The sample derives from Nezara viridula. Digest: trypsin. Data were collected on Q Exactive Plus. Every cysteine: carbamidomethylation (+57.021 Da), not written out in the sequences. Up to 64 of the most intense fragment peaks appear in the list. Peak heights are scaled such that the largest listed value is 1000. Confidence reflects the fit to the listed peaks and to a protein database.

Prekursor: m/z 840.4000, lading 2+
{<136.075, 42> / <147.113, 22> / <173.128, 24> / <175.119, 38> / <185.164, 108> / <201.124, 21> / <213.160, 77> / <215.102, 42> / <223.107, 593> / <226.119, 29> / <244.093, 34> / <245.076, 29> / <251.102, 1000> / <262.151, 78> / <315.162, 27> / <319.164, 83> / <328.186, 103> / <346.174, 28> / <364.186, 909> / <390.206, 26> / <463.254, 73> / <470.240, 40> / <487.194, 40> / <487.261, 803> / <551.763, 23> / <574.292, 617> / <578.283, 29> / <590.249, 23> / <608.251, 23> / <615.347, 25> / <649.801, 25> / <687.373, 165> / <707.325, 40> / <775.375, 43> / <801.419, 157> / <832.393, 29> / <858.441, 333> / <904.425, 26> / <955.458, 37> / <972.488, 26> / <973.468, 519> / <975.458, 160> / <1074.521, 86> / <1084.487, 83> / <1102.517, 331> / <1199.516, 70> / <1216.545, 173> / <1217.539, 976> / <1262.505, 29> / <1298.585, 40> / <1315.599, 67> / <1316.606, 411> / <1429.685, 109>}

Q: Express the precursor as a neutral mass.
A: Neutral mass: 1678.785 Da; formula: (m/z − 1.00728) × 2.

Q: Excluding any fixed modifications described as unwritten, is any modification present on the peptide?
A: Affirmative: deamidation on N7.

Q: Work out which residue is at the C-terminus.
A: Arginine, symbol R.

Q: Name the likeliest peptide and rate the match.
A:
1. SYLVDEN(+0.98)GNLSPQSR	99%

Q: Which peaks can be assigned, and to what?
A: immonium Y = 136.08 | internal LS-CO = 173.13 | y1 = 175.12 | internal LV-CO = 185.16 | internal LS = 201.12 | internal LV = 213.16 | internal VD = 215.10 | a2 = 223.11 | internal PQ = 226.12 | internal DE = 245.08 | b2 = 251.10 | y2 = 262.15 | internal LVD = 328.19 | b3-H2O = 346.17 | b3 = 364.19 | y3 = 390.21 | b4 = 463.25 | y4-NH3 = 470.24 | y4 = 487.26 | y10²⁺ = 551.76 | y5 = 574.29 | b5 = 578.28 | y12-H2O²⁺ = 649.80 | y6 = 687.37 | b6 = 707.33 | y7 = 801.42 | y8 = 858.44 | y9-H2O = 955.46 | y9 = 973.47 | y10 = 1102.52 | y11-H2O = 1199.52 | y11 = 1217.54 | y12-H2O = 1298.59 | y12 = 1316.61 | y13 = 1429.69

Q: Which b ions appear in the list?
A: b2, b3, b4, b5 and b6.